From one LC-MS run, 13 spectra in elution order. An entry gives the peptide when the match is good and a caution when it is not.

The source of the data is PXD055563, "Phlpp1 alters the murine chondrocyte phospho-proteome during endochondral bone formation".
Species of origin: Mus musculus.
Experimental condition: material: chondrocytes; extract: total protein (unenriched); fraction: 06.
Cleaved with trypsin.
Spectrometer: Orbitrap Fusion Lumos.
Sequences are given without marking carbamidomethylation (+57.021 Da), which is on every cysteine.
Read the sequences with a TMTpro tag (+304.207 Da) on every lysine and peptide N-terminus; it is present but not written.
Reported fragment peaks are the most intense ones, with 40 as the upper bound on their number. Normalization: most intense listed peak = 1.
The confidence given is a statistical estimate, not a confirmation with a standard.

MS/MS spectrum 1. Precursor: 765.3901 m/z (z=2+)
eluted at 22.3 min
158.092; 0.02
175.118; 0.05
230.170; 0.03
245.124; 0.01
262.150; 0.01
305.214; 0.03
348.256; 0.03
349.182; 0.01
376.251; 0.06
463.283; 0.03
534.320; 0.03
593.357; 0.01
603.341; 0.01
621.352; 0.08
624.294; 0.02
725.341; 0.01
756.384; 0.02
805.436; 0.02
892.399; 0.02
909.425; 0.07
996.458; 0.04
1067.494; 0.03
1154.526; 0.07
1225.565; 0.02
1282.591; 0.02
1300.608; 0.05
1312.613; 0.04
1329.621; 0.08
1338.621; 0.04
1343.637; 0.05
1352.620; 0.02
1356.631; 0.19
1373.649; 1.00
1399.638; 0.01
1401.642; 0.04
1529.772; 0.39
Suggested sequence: ASASPSTSSTSSR
Assignment confidence: 0.99
Close rivals: none found
Assignments:
precursor: 1529.77
b4: 621.35
y12: 1154.53
y9: 909.43
b1: 376.25
y1: 175.12
y10: 996.46
b3: 534.32
y11: 1067.49
a1: 348.26
b2: 463.28
tag ion: 305.21
precursor-H2O(2+): 756.38
y9-NH3: 892.40
y6: 624.29
y1-NH3: 158.09
b6: 805.44
y2-NH3: 245.12
y2: 262.15
b4-H2O: 603.34
y3: 349.18
y7: 725.34
a4: 593.36

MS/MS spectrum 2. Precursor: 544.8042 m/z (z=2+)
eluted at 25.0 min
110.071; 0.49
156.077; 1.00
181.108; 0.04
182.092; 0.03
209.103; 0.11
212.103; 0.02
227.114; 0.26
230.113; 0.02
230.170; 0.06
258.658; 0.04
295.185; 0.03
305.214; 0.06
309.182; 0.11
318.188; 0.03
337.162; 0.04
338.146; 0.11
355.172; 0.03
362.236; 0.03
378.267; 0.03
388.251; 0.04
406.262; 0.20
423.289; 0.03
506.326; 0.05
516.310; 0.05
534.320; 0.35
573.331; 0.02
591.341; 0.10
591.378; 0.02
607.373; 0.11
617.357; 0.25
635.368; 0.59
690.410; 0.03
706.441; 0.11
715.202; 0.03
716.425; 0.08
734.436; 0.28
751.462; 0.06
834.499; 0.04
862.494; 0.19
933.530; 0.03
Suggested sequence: TQTVQAH
Assignment confidence: 0.99
Close rivals: none found
Assignments:
y1: 156.08
b3: 635.37
immonium H: 110.07
b2: 534.32
b4: 734.44
y2: 227.11
b3-H2O: 617.36
b1: 406.26
b5: 862.49
y3-NH3: 338.15
y2-H2O: 209.10
a4: 706.44
a3: 607.37
b4-H2O: 716.43
tag ion: 305.21
b2-H2O: 516.31
a2: 506.33
y3-H2O: 337.16
a5: 834.50
y3: 355.17
a1: 378.27
b6: 933.53
internal-QT: 230.11
internal-QT-H2O: 212.10

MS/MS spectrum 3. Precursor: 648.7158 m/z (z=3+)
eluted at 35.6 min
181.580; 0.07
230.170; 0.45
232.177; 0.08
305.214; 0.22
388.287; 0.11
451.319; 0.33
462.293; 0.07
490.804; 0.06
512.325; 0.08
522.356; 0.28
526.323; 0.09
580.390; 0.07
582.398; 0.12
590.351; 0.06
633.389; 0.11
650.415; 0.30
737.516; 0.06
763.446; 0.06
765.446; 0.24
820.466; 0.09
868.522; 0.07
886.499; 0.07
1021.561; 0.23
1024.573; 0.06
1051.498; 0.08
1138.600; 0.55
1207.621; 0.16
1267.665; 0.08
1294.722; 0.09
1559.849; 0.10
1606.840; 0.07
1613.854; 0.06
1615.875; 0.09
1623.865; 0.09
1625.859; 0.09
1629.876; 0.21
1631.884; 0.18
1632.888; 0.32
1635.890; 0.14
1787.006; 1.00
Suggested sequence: KGEGAQN(deam)QAK
Assignment confidence: 0.99
Close rivals: none found
Assignments:
y1: 451.32
y3: 650.42
y2: 522.36
y4: 765.45
y7: 1021.56
tag ion: 305.21
y9: 1207.62
y3-NH3: 633.39
b7: 1294.72
b5(2+): 526.32
b3(2+): 462.29
b1: 737.52
b6(2+): 590.35
b4(2+): 490.80

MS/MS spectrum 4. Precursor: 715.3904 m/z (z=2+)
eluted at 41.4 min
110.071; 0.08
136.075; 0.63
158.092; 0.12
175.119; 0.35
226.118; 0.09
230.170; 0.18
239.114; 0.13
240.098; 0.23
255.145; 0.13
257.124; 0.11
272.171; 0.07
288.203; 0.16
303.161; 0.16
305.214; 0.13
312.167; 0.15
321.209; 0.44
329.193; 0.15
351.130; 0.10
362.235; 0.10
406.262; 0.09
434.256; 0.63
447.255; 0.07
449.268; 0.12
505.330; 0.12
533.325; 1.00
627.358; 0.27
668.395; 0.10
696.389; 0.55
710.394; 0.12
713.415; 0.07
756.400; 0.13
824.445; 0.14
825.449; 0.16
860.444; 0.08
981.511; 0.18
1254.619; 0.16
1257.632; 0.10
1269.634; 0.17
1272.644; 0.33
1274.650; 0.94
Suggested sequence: GSPGAQ(deam)GLQGPR
Assignment confidence: 0.99
Close rivals: none found
Assignments:
y1: 175.12
y6: 627.36
y10: 981.51
y3: 329.19
y3-NH3: 312.17
y2-NH3: 255.15
tag ion: 305.21
y7: 756.40
y1-NH3: 158.09
b2: 449.27
b1: 362.24
internal-PGA: 226.12
b7: 860.44
y2: 272.17

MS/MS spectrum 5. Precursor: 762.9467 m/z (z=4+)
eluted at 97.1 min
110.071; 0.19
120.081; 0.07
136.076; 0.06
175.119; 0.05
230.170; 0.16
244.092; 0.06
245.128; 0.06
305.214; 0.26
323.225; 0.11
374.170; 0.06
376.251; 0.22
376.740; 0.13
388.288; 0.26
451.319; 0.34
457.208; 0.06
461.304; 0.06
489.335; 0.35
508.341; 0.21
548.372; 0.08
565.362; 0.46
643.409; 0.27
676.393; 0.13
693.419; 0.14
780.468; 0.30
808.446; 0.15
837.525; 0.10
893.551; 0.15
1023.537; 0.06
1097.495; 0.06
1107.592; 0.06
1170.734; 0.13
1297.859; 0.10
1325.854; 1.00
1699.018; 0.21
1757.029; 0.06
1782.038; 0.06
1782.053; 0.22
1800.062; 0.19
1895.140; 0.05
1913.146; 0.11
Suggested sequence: ALPGHLKPFETLLSQN(deam)QGGK
Assignment confidence: 0.99
Close rivals: none found
Assignments:
b7: 1325.85
y3: 565.36
b2: 489.34
y1: 451.32
b5: 780.47
b4: 643.41
tag ion: 305.21
b1: 376.25
b11-H2O: 1782.05
b10: 1699.02
y2: 508.34
b11: 1800.06
immonium H: 110.07
b6: 893.55
y5: 808.45
y4: 693.42
y4-NH3: 676.39
b12: 1913.15
internal-PGHLK: 837.53
a7: 1297.86
immonium F: 120.08
internal-PFE: 374.17
internal-QN(deam): 244.09
y7: 1023.54
internal-PF: 245.13
b12-H2O: 1895.14

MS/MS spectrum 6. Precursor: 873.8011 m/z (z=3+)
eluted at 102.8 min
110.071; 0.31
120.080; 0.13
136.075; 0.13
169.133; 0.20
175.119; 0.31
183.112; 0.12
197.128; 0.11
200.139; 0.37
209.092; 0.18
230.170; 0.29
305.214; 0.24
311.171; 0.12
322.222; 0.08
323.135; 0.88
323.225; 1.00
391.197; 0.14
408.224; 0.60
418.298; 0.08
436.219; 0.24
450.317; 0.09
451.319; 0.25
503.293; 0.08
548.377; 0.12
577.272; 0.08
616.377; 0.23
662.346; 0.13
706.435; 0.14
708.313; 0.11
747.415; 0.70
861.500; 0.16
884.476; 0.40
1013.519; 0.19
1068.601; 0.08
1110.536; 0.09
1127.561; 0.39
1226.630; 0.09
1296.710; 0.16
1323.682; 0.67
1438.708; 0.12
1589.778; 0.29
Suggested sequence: QPN(-nh3)IISQLDPVNEHMLNTIR
Assignment confidence: 0.30
Close rivals: QPNIISQ(-nh3)LDPVNEHMLNTIR, 0.20; Q(-nh3)PNIISQLDPVNEHMLNTIR, 0.20; another sequence or form, 0.30
Assignments (top candidate):
y6: 747.42
y11: 1323.68
y7: 884.48
y9: 1127.56
y1: 175.12
immonium H: 110.07
tag ion: 305.21
y5: 616.38
y8: 1013.52
b9: 1296.71
y11(2+): 662.35
internal-PVN: 311.17
y12: 1438.71
internal-PVNEHM: 708.31
y9-NH3: 1110.54
y10: 1226.63
y4: 503.29
internal-PVNEH: 577.27
b7: 1068.60

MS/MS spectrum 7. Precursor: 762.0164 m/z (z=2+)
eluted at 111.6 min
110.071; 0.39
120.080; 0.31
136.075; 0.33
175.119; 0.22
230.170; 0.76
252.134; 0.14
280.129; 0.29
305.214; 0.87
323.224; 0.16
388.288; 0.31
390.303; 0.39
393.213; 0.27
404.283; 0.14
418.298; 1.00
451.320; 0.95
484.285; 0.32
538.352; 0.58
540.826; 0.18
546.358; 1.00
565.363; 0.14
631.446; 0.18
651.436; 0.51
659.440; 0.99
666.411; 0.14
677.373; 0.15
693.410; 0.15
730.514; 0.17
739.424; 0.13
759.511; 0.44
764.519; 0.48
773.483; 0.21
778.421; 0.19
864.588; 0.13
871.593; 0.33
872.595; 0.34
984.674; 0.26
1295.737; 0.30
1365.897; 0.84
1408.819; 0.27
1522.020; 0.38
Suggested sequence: LQLVLLSK selected as M+1
Assignment confidence: 0.99
Close rivals: none found
Assignments:
b2: 546.36
b1: 418.30
b3: 659.44
y1: 451.32
tag ion: 305.21
y2: 538.35
y3: 651.44
y4: 764.52
a1: 390.30
precursor: 1522.02
b5+i: 872.60
b5: 871.59
b6: 984.67
a3: 631.45

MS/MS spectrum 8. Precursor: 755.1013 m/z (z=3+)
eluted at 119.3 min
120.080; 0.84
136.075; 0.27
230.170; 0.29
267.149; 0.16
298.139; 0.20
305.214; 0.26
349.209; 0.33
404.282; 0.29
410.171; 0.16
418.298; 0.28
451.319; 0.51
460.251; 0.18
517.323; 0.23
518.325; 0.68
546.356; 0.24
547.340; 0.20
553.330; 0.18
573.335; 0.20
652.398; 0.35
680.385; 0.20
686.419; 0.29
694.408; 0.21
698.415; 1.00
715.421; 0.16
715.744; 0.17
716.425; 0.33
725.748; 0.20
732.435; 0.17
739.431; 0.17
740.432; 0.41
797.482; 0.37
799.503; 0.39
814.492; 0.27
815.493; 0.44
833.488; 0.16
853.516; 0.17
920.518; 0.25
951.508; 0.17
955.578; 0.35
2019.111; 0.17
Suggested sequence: LQWTSTDGLGVLIISPTR selected as M+2
Assignment confidence: 0.99
Close rivals: none found
Assignments:
y7: 799.50
y6: 686.42
b1: 418.30
tag ion: 305.21
b5: 920.52
b2: 546.36
y5: 573.34
y4: 460.25
b3: 732.44
b4: 833.49

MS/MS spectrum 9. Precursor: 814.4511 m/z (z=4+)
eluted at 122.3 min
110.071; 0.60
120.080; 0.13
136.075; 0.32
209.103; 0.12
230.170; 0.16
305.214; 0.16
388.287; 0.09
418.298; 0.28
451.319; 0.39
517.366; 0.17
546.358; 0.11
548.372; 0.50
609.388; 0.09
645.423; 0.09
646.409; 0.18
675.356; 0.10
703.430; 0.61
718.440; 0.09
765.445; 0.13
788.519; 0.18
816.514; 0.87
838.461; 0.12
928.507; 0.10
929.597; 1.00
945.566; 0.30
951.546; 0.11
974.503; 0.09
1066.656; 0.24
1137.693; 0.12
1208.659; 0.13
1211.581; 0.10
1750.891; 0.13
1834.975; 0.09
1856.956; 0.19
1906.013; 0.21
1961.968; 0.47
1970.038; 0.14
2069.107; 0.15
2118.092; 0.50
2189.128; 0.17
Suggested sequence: no reliable match

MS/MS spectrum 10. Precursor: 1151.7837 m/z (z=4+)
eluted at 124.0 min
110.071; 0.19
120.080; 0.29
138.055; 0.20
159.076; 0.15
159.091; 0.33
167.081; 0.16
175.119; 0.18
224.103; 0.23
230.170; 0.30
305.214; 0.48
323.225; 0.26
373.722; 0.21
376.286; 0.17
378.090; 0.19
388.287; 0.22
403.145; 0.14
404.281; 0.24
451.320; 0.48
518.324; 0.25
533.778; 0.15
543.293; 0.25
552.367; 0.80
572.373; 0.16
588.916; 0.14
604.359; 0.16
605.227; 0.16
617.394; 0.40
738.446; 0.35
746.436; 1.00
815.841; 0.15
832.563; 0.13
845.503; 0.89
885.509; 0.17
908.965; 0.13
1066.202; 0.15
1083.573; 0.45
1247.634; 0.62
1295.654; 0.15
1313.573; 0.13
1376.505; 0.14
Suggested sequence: VNVEVSAEDLLTCCGIQCGDGCN(deam)GGYPSGAWSFWTK
Assignment confidence: 0.85
Close rivals: another sequence or form, 0.15
Assignments:
b4: 746.44
b5: 845.50
y2: 552.37
b9: 1247.63
y1: 451.32
tag ion: 305.21
b3: 617.39
y3: 738.45
immonium W: 159.09
immonium F: 120.08
b2: 518.32
b1: 404.28
internal-CCG: 378.09
y4: 885.51
a1: 376.29
internal-SA: 159.08
internal-SAED: 403.15

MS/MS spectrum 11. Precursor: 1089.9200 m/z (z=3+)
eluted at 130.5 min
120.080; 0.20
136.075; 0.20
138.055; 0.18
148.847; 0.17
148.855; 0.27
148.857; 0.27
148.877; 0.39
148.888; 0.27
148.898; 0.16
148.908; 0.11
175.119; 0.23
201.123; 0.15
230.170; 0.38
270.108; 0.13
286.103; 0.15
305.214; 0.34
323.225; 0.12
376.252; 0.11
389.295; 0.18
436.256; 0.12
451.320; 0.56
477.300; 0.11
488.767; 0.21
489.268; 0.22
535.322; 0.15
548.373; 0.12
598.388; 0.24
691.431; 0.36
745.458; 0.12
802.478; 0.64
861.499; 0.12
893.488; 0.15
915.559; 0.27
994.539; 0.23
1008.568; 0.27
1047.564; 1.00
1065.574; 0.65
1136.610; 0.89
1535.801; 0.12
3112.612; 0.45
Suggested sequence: ATTLSDTAAAESLVDSSEVTVIGFFK
Assignment confidence: 0.90
Close rivals: none found
Assignments:
b8-H2O: 1047.56
b9: 1136.61
b8: 1065.57
y4: 802.48
y1: 451.32
b4: 691.43
tag ion: 305.21
y5: 915.56
y2: 598.39
b7: 994.54
immonium F: 120.08
internal-LS: 201.12
b6: 893.49
y3: 745.46
b1: 376.25
b2: 477.30

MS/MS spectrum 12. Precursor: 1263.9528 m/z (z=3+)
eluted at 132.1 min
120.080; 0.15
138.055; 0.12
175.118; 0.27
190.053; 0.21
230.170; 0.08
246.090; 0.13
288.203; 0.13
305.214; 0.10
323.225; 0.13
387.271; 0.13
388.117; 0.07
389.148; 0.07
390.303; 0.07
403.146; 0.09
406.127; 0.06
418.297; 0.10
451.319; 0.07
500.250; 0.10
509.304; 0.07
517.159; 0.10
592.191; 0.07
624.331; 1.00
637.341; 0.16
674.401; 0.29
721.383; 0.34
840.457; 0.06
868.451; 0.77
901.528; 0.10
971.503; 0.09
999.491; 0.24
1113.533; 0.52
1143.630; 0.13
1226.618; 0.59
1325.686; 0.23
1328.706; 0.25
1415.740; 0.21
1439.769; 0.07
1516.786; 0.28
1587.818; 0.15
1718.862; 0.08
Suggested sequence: GFDPFMNLVIDECVEMATSGQQNNIGMVVIR selected as M+1
Assignment confidence: 0.99
Close rivals: none found
Assignments:
b3: 624.33
b5: 868.45
b8: 1226.62
b7: 1113.53
b4: 721.38
y6: 674.40
y14: 1516.79
y1: 175.12
y12: 1328.71
b6: 999.49
b9: 1325.69
y13: 1415.74
y15: 1587.82
immonium F: 120.08
y2: 288.20
internal-MN: 246.09
y3: 387.27
y10: 1143.63
tag ion: 305.21
y8: 901.53
a6: 971.50
y16: 1718.86
b2: 509.30
internal-ECV: 389.15
a5: 840.46

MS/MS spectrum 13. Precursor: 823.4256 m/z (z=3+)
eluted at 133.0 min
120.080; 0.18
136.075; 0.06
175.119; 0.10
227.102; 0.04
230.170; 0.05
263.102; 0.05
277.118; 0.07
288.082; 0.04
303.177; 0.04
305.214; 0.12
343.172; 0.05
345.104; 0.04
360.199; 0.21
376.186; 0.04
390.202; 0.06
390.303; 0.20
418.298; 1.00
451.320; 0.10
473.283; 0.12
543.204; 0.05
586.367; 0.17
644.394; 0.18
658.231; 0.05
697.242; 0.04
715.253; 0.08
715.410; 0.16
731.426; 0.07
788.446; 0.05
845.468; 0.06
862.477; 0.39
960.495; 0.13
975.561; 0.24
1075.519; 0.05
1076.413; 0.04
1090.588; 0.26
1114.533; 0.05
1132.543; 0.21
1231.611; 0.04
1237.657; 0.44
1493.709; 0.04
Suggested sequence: IPESGGDN(deam)GVFDIFELIGGAR
Assignment confidence: 0.99
Close rivals: none found
Assignments:
b1: 418.30
y11: 1237.66
y8: 862.48
y10: 1090.59
y9: 975.56
b9: 1132.54
y4: 360.20
a1: 390.30
immonium F: 120.08
b3: 644.39
y6: 586.37
y7: 715.41
b7: 960.50
y5: 473.28
tag ion: 305.21
y1: 175.12
b4: 731.43
internal-FE: 277.12
b6: 845.47
internal-IFE: 390.20
b5: 788.45
b9-H2O: 1114.53
internal-PESGGD: 543.20
b8: 1075.52
y4-NH3: 343.17
internal-FD: 263.10
b10: 1231.61
internal-GGDN(deam): 345.10
y3: 303.18
internal-FDI: 376.19
internal-GDN(deam): 288.08
internal-PE: 227.10
b12: 1493.71